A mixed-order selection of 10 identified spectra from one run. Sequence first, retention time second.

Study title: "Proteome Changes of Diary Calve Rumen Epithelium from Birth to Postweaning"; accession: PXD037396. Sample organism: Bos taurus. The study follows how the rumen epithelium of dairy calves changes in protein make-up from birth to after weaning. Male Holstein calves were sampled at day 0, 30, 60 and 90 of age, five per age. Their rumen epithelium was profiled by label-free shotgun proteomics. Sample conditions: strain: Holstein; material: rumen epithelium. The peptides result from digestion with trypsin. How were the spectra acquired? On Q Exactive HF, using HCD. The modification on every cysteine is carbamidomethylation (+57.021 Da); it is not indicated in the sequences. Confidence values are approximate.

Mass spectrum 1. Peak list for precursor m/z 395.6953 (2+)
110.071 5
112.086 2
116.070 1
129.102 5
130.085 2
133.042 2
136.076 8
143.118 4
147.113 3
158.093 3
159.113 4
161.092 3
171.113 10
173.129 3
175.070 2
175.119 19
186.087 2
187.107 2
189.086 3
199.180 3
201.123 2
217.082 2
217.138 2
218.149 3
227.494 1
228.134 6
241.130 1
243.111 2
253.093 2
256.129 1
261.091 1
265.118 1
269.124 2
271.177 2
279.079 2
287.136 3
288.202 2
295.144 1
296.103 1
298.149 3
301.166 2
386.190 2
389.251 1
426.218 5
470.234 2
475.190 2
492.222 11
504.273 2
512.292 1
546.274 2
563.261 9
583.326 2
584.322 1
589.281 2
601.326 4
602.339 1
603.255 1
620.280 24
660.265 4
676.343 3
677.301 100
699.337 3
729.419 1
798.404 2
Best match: IGGAGMER [99%]
Ion assignments: [(112.086, "immonium R-17"), (143.118, "a2"), (158.093, "y1-17"), (171.113, "b2"), (175.119, "y1"), (186.087, "GGA internal"), (228.134, "b3"), (243.111, "GGAG internal"), (261.091, "ME internal"), (287.136, "y2-17"), (492.222, "y4"), (563.261, "y5"), (603.255, "y6-17"), (620.280, "y6"), (677.301, "y7")]
Elution time: 10.0 minutes

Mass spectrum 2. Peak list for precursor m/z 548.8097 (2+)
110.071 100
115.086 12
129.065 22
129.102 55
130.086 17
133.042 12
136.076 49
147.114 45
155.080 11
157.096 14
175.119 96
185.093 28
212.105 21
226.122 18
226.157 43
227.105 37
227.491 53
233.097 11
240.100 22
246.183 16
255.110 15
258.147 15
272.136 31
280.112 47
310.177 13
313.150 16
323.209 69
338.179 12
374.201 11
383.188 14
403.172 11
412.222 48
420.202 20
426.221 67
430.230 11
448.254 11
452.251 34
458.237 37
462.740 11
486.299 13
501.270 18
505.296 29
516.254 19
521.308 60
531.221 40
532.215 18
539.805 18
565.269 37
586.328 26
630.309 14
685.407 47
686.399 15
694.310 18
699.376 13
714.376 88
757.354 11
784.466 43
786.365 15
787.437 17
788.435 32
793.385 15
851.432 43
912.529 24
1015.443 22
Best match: SPQVVKPGER [99%]
Ion assignments: [(157.096, "a2"), (175.119, "y1"), (185.093, "b2"), (313.150, "b3"), (412.222, "b4"), (448.254, "y8-17^2"), (458.237, "y4"), (505.296, "y9^2"), (539.805, "precursor-18^2"), (586.328, "y5"), (685.407, "y6"), (784.466, "y7"), (912.529, "y8")]
Elution time: 8.9 minutes

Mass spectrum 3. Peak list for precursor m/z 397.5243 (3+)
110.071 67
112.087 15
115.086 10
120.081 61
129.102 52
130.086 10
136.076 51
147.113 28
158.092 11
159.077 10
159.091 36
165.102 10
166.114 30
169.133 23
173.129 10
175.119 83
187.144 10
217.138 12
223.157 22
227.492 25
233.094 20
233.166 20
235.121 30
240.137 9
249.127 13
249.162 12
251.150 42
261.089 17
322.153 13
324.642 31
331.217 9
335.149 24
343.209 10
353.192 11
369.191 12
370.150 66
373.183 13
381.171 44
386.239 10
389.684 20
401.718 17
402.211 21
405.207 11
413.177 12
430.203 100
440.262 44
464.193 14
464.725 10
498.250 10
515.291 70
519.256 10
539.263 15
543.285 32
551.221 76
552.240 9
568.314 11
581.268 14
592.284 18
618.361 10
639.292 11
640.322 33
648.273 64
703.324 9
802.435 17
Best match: RSEGLPSECR [99%]
Ion assignments: [(112.087, "immonium R-17"), (158.092, "y1-17"), (175.119, "y1"), (324.642, "y5^2"), (335.149, "y2"), (373.183, "b3"), (402.211, "a4"), (413.177, "b4-17"), (430.203, "b4"), (464.193, "y3"), (515.291, "a5"), (543.285, "b5"), (551.221, "y4"), (648.273, "y5")]
Likely interfering peptide: LFKPHQPPAR, charge 3, m/z 397.56; its peaks: y3 343.209, y4 440.262, y5 568.314, y7 802.435
Elution time: 9.7 minutes

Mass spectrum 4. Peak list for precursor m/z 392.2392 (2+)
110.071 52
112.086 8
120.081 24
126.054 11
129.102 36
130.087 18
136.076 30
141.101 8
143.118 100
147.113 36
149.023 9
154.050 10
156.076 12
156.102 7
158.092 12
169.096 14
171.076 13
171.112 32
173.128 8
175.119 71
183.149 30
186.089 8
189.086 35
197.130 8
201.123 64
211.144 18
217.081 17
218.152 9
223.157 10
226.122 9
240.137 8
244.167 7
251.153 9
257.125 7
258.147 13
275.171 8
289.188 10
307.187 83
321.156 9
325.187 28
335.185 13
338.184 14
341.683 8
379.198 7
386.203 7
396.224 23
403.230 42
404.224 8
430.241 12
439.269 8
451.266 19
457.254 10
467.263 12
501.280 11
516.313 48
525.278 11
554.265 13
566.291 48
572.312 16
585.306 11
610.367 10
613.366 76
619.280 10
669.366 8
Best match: AVPLNAAK [99%]
Ion assignments: [(129.102, "y1-18"), (130.087, "y1-17"), (143.118, "a2"), (147.113, "y1"), (171.112, "b2"), (201.123, "y2-17"), (218.152, "y2"), (257.125, "NAA internal"), (289.188, "y3"), (307.187, "y6^2"), (325.187, "PLN internal"), (386.203, "y4-17"), (396.224, "PLNA internal"), (403.230, "y4"), (467.263, "PLNAA internal"), (516.313, "y5"), (613.366, "y6")]
Elution time: 11.7 minutes

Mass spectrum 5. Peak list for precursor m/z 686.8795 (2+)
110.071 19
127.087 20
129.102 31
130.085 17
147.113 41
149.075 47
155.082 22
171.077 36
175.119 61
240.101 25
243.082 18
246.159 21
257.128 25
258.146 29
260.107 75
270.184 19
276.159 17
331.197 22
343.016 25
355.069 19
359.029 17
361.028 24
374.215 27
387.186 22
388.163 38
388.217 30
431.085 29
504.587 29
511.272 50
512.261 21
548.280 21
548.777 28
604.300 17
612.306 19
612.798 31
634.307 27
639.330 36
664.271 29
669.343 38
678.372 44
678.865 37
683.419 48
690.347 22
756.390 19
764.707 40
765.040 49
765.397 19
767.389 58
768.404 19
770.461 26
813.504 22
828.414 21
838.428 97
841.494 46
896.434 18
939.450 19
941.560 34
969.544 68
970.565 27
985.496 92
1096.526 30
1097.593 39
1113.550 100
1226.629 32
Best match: RVVQSISAQQEK [99%]
Ion assignments: [(129.102, "y1-18"), (130.085, "y1-17"), (147.113, "y1"), (258.146, "y2-18"), (276.159, "y2"), (387.186, "y3-17"), (678.372, "precursor-17^2"), (683.419, "b6"), (690.347, "y6"), (770.461, "b7"), (841.494, "b8"), (941.560, "a9"), (969.544, "b9"), (1097.593, "b10"), (1226.629, "b11")]
Elution time: 9.8 minutes

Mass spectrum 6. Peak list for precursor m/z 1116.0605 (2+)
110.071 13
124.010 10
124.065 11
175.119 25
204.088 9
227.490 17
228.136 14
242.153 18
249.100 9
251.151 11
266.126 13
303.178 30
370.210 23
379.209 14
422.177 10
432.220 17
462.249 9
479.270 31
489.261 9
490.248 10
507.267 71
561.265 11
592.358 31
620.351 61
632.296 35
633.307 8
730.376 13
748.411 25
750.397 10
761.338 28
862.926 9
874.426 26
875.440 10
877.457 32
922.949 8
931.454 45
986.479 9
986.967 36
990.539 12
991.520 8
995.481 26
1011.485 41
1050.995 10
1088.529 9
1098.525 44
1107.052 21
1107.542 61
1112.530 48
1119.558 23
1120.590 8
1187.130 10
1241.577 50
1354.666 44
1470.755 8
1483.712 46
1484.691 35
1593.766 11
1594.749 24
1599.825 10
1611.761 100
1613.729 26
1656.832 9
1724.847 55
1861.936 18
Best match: LQQHIQELETHLEAEEGAR [99%]
Ion assignments: [(110.071, "immonium H"), (175.119, "y1"), (242.153, "b2"), (251.151, "HI internal"), (266.126, "QH internal"), (303.178, "y3"), (370.210, "b3"), (379.209, "QHI internal"), (432.220, "y4"), (479.270, "a4"), (489.261, "b4-18"), (490.248, "b4-17"), (507.267, "b4"), (561.265, "y5"), (592.358, "a5"), (620.351, "b5"), (632.296, "y6"), (748.411, "b6"), (761.338, "y7"), (862.926, "y15^2"), (874.426, "y8"), (877.457, "b7"), (922.949, "y16-17^2"), (931.454, "y16^2"), (986.479, "y17-18^2"), (986.967, "y17-17^2"), (990.539, "b8"), (995.481, "y17^2"), (1011.485, "y9"), (1050.995, "y18-17^2"), (1107.052, "precursor-18^2"), (1107.542, "precursor-17^2"), (1112.530, "y10"), (1241.577, "y11"), (1354.666, "y12"), (1470.755, "b12"), (1483.712, "y13"), (1593.766, "y14-18"), (1594.749, "y14-17"), (1599.825, "b13"), (1611.761, "y14"), (1724.847, "y15"), (1861.936, "y16")]
Elution time: 32.8 minutes

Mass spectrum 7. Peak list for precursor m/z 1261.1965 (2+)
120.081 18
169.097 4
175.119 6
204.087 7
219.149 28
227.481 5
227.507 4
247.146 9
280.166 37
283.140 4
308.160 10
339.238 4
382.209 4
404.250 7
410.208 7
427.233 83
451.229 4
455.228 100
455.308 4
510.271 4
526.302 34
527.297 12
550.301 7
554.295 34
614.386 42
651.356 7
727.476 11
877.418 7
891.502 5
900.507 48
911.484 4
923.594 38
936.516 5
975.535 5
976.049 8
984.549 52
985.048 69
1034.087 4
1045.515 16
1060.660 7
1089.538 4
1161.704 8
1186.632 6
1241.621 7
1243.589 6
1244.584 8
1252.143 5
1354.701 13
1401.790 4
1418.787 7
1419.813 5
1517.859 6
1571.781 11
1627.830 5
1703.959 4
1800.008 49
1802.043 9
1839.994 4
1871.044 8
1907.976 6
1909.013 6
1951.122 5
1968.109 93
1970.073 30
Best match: (pyro)-QPVFVPAPGQVQETHPVLPLKEK [99%]
Ion assignments: [(120.081, "immonium F"), (169.097, "PA internal"), (219.149, "VF-28 internal"), (247.146, "VF internal"), (280.166, "a3"), (283.140, "PGQ internal"), (308.160, "b3"), (339.238, "PLK internal"), (382.209, "PGQV internal"), (404.250, "y3"), (427.233, "a4"), (451.229, "PAPGQ internal"), (455.228, "b4"), (510.271, "PGQVQ internal"), (526.302, "a5"), (550.301, "PAPGQV internal"), (554.295, "b5"), (614.386, "y5"), (651.356, "b6"), (727.476, "y6"), (891.502, "y16-18^2"), (900.507, "y16^2"), (923.594, "y8"), (975.535, "y18-18^2"), (976.049, "y18-17^2"), (984.549, "y18^2"), (985.048, "y18^2 13C"), (1034.087, "y19^2"), (1060.660, "y9"), (1161.704, "y10"), (1401.790, "y12-17"), (1418.787, "y12"), (1517.859, "y13"), (1800.008, "y16"), (1871.044, "y17"), (1907.976, "b18"), (1968.109, "y18")]
Elution time: 46.6 minutes

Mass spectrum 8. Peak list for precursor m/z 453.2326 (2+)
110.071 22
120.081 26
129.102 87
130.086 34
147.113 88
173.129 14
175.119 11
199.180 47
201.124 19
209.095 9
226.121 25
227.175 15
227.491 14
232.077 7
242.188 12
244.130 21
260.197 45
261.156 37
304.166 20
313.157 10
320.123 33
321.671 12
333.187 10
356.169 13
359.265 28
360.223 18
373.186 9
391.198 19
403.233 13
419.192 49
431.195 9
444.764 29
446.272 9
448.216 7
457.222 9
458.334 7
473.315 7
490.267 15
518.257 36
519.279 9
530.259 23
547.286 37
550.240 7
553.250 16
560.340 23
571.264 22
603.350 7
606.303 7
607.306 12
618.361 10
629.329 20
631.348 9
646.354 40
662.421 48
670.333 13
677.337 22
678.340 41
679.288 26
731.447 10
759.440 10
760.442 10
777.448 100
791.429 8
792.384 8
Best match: LIECGWK [99%]
Ion assignments: [(129.102, "y1-18"), (130.086, "y1-17"), (147.113, "y1"), (199.180, "a2"), (227.175, "b2"), (333.187, "y2"), (373.186, "y3-17"), (550.240, "y4"), (679.288, "y5"), (792.384, "y6")]
Elution time: 23.9 minutes

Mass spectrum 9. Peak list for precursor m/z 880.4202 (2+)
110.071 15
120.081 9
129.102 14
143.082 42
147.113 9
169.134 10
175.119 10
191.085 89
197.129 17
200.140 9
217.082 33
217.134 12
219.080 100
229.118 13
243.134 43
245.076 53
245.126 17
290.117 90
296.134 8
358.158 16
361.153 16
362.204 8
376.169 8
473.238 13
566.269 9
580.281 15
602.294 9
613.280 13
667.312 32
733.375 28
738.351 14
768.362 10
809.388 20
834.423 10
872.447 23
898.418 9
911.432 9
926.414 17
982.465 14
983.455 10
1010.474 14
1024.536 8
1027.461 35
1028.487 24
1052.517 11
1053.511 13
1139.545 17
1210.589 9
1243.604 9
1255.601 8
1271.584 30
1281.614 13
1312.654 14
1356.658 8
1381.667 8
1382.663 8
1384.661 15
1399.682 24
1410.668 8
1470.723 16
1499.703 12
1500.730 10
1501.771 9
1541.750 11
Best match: SMAASGNLGHTPFIDEL [99%]
Ion assignments: [(110.071, "immonium H"), (120.081, "immonium F"), (143.082, "AA internal"), (191.085, "a2"), (217.082, "DE-28 internal"), (217.134, "PF-28 internal"), (219.080, "b2"), (229.118, "ID internal"), (243.134, "y2-18"), (245.076, "DE internal"), (245.126, "PF internal"), (290.117, "b3"), (296.134, "GHT internal"), (358.158, "y3-18"), (361.153, "b4"), (376.169, "y3"), (473.238, "PFID internal"), (733.375, "y6"), (834.423, "y7"), (898.418, "a10"), (926.414, "b10"), (1027.461, "b11"), (1271.584, "b13"), (1312.654, "y12"), (1381.667, "y13-18"), (1382.663, "y13-17"), (1384.661, "b14"), (1399.682, "y13"), (1470.723, "y14"), (1499.703, "b15"), (1541.750, "y15")]
Elution time: 51.5 minutes

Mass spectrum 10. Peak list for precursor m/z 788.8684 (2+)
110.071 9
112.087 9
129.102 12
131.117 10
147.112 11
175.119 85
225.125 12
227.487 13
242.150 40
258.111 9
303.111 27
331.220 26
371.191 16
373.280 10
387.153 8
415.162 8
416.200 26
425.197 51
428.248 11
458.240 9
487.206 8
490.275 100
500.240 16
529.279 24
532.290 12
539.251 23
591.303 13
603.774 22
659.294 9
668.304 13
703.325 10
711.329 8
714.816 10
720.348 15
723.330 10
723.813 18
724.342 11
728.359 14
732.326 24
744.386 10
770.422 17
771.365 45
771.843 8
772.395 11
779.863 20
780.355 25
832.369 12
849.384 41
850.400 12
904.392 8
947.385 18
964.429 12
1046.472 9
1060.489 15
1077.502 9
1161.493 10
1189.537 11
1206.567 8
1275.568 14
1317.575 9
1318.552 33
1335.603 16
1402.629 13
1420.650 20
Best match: IQEELDEEMERR [99%]
Ion assignments: [(112.087, "immonium R-17"), (175.119, "y1"), (225.125, "b2-17"), (242.150, "b2"), (258.111, "QE internal"), (331.220, "y2"), (371.191, "b3"), (387.153, "QEE internal"), (416.200, "y6-18^2"), (425.197, "y6^2"), (487.206, "EELD internal"), (500.240, "b4"), (539.251, "y8^2"), (591.303, "y4"), (603.774, "y9^2"), (659.294, "y10-18^2"), (668.304, "y10^2"), (703.325, "y5-17"), (711.329, "b6-17"), (720.348, "y5"), (723.330, "y11-18^2"), (723.813, "y11-17^2"), (728.359, "b6"), (732.326, "y11^2"), (779.863, "precursor-18^2"), (780.355, "precursor-17^2"), (832.369, "y6-17"), (849.384, "y6"), (947.385, "y7-17"), (964.429, "y7"), (1060.489, "y8-17"), (1077.502, "y8"), (1189.537, "y9-17"), (1317.575, "y10-18"), (1318.552, "y10-17"), (1335.603, "y10"), (1402.629, "b11")]
Elution time: 22.2 minutes